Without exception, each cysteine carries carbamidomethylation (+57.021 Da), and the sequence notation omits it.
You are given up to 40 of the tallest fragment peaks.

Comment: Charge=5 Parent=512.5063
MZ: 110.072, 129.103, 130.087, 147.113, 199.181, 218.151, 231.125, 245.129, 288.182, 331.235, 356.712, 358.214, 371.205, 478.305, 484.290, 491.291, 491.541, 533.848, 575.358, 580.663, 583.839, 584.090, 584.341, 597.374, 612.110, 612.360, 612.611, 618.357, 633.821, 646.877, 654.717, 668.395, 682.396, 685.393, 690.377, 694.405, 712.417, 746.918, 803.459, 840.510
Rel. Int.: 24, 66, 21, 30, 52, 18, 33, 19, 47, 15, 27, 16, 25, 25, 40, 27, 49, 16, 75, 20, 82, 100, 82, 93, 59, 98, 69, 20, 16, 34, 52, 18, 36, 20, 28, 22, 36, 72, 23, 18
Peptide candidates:
* LLVRDPAQRATAAELLKHPFLAK, 99%
Molecular formula: C117H196N34O30; Precursor error: +3.7 ppm; Matched intensity: 56%; Bond coverage: 12 of 22; From protein: Serine/threonine-protein kinase PAK 4 (PAK4, O96013); Position in protein: 552-574; Species: Homo sapiens; Neutral mass: 2557.495 Da
Labelled peaks:
110.072,Imm-H
129.103,y1-H2O
130.087,y1-NH3
147.113,y1
199.181,a2
218.151,y2
245.129,PF internal
288.182,y5++
331.235,y3
356.712,y6++
358.214,PFL internal
371.205,VRD internal
478.305,y4
484.290,LVRD internal
533.848,y9++
575.358,y5
597.374,b5
646.877,b12++
654.717,y18+++
682.396,b13++
694.405,b19+++
712.417,y6
746.918,b14++
803.459,b15++
840.510,y7

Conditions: The biological source of the sample is Homo sapiens. Proteolysis: trypsin. Fragmentation by HCD.